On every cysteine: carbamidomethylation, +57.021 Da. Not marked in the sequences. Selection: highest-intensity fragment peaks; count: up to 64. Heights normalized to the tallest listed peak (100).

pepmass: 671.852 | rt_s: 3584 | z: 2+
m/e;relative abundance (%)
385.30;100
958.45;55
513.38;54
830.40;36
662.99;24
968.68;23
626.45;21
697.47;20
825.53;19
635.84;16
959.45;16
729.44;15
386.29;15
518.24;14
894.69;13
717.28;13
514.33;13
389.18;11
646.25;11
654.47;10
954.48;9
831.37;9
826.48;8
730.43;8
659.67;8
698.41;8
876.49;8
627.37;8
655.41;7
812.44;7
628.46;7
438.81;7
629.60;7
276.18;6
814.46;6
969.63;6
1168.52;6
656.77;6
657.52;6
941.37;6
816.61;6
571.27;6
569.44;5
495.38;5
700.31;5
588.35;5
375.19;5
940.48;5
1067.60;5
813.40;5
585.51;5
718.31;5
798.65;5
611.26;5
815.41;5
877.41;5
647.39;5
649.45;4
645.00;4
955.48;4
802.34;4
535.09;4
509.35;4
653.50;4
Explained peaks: b(2) 276.18; y(3) 385.30; y(3) 13C 386.29; b(3) 389.18; y(4)-18 495.38; y(4) 513.38; y(4) 13C 514.33; b(4) 518.24; y(5) 626.45; y(5) 13C 627.37; b(5) 646.25; b(5) 13C 647.39; p-18^2+ 662.99; y(6) 697.47; y(6) 13C 698.41; b(6)-17 700.31; b(6) 717.28; b(6) 13C 718.31; b(7)-18 812.44; y(7) 825.53; y(7) 13C 826.48; b(7) 830.40; b(7) 13C 831.37; b(8)-18 940.48; b(8)-17 941.37; y(8) 954.48; y(8) 13C 955.48; b(8) 958.45; b(8) 13C 959.45; y(9) 1067.60; b(10) 1168.52
Suggested sequence: CDLEQALQPLR [99%]
Intensity explained: 69% | Precursor neutral mass: 1341.689 Da

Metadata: The sample: organism: Azotobacter chroococcum; strain: NCIMB 8003; material: cells. Digest: trypsin. Mass spectrometer: Orbitrap Fusion. Fragmentation method: CID. The fragment scans are low resolution (about ±0.5 m/z).